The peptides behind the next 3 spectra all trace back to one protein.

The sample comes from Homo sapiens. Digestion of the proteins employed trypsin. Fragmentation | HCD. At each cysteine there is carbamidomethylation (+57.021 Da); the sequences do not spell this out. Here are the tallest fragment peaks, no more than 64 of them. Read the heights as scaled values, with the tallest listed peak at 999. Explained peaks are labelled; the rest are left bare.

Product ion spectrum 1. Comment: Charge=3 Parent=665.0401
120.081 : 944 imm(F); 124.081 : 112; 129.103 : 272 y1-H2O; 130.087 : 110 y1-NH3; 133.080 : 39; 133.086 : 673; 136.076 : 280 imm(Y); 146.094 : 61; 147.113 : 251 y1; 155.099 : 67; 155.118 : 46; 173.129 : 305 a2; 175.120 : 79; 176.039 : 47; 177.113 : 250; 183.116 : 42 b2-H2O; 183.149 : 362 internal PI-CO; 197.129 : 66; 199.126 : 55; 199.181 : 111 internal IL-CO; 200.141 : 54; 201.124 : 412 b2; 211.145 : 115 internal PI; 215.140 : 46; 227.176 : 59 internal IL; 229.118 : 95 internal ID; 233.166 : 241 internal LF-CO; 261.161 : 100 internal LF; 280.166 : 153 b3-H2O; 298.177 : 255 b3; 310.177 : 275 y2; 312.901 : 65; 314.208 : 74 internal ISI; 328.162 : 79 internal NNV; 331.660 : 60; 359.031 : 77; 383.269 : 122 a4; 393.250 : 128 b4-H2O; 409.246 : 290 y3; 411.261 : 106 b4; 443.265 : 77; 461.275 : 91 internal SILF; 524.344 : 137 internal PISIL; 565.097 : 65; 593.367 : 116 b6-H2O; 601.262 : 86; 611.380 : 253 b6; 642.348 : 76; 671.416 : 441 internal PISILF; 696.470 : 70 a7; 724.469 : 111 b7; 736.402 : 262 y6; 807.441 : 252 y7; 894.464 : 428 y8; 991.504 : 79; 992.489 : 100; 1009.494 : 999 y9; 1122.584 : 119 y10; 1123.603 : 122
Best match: LSPISILFIDSANNVVYK (confident, 99%)

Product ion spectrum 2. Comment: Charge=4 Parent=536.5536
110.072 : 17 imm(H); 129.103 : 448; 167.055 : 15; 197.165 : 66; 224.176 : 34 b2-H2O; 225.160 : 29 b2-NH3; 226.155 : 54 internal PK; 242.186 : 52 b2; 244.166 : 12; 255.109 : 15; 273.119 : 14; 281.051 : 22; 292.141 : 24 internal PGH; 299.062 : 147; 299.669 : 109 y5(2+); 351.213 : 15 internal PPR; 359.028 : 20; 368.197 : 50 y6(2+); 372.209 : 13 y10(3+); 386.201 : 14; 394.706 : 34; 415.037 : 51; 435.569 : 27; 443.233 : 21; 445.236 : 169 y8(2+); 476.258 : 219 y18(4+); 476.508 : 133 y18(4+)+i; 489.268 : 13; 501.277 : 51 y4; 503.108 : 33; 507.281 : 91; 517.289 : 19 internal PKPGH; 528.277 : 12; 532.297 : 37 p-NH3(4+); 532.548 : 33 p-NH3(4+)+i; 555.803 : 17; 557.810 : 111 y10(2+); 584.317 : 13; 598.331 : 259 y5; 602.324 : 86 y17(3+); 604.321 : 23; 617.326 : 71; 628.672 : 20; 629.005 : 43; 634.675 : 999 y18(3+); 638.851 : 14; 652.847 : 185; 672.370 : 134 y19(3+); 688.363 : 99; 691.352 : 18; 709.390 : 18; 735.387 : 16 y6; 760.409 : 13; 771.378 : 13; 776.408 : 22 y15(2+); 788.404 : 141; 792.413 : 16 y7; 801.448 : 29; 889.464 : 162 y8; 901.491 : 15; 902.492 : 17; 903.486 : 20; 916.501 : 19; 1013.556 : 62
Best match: KLPPRPGGPEPKPGHPPQTR (confident, 99%)

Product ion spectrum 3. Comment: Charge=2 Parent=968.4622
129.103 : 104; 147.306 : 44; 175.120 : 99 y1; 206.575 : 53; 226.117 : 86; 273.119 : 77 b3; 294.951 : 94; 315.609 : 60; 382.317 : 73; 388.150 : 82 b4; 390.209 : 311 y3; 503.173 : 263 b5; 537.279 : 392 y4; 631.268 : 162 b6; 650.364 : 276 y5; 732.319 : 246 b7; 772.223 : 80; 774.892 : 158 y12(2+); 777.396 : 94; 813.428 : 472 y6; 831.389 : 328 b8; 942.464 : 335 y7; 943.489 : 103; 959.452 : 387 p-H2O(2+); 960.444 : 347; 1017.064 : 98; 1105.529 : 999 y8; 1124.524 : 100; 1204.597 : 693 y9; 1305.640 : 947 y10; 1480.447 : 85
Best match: SGQDDKTVYEYLFSQR (confident, 99%)

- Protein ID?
  Growth/differentiation factor 5 (GDF5, P43026).

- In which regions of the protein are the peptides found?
  KLPPRPGGPEPKPGHPPQTR (96-115), SGQDDKTVYEYLFSQR (362-377), LSPISILFIDSANNVVYK (471-488).

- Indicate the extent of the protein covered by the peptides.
  The coverage comes to 54 of 501 residues, or 11%.